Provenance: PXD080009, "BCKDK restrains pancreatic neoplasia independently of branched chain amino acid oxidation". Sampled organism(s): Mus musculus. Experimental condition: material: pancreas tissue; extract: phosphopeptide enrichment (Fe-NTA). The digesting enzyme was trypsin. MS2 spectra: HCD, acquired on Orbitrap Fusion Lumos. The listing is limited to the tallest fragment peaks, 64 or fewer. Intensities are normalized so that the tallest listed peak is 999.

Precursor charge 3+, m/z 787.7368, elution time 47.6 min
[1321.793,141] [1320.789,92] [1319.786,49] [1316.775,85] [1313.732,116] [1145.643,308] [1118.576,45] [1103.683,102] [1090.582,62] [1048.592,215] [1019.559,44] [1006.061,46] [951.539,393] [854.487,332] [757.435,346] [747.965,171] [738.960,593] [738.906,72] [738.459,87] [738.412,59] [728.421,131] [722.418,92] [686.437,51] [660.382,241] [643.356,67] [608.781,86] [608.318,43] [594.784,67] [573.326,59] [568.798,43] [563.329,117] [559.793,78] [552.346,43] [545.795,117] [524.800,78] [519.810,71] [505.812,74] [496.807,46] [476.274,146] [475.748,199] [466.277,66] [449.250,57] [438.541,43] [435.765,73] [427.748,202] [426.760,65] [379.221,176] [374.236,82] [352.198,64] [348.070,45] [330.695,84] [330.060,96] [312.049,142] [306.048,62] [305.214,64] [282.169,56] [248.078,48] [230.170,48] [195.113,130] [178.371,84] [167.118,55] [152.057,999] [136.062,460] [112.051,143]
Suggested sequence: (tmtpro)-RRS(ph)PS(ph)PAPPPPPPPPPPR (very strong)
Mods: a TMTpro tag on the N-terminus, phosphorylation on S3 and phosphorylation on S5 | Calculated mass: 2360.1880 Da | Cleavages seen: 9 of 17 | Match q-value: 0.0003 | Source protein: Serine/arginine repetitive matrix protein 1 (Srrm1, Q52KI8) | Protein positions: 570-587 | Neutral mass: 2360.189 Da | Order not shown by the fragments: R1-S5, P6-A7, P15-R18
Peak assignments:
[1321.793,141][unknown] [1320.789,92][unknown] [1319.786,49][unknown] [1316.775,85][unknown] [1313.732,116][y13] [1145.643,308][y11] [1118.576,45][b7-H3PO4] [1103.683,102][unknown] [1090.582,62][unknown] [1048.592,215][y10] [1019.559,44][unknown] [1006.061,46][unknown] [951.539,393][y9] [854.487,332][y8] [757.435,346][y7] [747.965,171][unknown] [738.960,593][unknown] [738.906,72][unknown] [738.459,87][unknown] [738.412,59][unknown] [728.421,131][unknown] [722.418,92][unknown] [686.437,51][b3-H3PO4] [660.382,241][y6] [643.356,67][y6-NH3] [608.781,86][b7^2] [608.318,43][b8-H3PO4^2] [594.784,67][unknown] [573.326,59][y11^2] [568.798,43][unknown] [563.329,117][y5] [559.793,78][b7-H3PO4^2] [552.346,43][unknown] [545.795,117][unknown] [524.800,78][y10^2] [519.810,71][unknown] [505.812,74][unknown] [496.807,46][unknown] [476.274,146][y9^2] [475.748,199][b5-H3PO4^2] [466.277,66][y4] [449.250,57][y4-NH3] [438.541,43][unknown] [435.765,73][unknown] [427.748,202][y8^2] [426.760,65][unknown] [379.221,176][y7^2] [374.236,82][unknown] [352.198,64][y3-NH3] [348.070,45][unknown] [330.695,84][y6^2] [330.060,96][unknown] [312.049,142][unknown] [306.048,62][unknown] [305.214,64][intact tag] [282.169,56][y5^2] [248.078,48][unknown] [230.170,48][unknown] [195.113,130][PP internal] [178.371,84][unknown] [167.118,55][PP-CO internal] [152.057,999][unknown] [136.062,460][unknown] [112.051,143][unknown]